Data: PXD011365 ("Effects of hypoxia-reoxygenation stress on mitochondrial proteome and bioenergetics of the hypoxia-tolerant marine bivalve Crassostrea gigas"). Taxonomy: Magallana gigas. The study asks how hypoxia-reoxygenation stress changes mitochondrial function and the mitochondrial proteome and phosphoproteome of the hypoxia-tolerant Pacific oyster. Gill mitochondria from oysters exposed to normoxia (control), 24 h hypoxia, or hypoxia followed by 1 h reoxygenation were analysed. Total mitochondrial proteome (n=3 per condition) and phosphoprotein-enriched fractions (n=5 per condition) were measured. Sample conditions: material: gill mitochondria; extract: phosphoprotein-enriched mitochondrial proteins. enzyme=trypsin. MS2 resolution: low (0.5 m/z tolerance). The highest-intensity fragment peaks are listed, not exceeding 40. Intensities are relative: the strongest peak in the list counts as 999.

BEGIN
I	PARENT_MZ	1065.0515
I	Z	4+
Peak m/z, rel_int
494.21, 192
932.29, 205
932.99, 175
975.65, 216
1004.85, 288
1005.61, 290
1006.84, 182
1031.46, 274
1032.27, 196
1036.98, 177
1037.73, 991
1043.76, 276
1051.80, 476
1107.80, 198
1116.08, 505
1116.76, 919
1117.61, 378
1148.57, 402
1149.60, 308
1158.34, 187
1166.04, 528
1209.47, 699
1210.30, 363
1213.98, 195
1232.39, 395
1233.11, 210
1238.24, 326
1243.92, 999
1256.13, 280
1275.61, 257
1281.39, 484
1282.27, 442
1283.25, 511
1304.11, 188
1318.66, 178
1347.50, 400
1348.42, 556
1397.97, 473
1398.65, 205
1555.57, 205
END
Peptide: TDTVLPIHAEAPAFTEM(ox)SVEQEVLETGIKVVDLLAPYSK (confidence 90%)
Chemical formula: C191H306N44O63S
Bonds covered: 10 of 38
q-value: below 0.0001
Measured neutral mass: 4256.177 Da
Order taken from the database: T1-V4, L5-A11, P12-F14, E16-M17, Q21-V30, V31-A35, P36-K39
Fragment annotation: {"1209.47": "y22(2+)", "1166.04": "y21(2+)", "1116.08": "y20(2+)", "1281.39": "y35(3+)", "1051.80": "y19(2+)", "1397.97": "y25(2+)", "1148.57": "b11", "1347.50": "y24(2+)", "1149.60": "b11 iso1", "1005.61": "y9", "1004.85": "y27(3+) or b19-18(2+)", "932.29": "y25(3+)", "1555.57": "y28(2+)", "494.21": "y4", "1304.11": "b24-18(2+)"}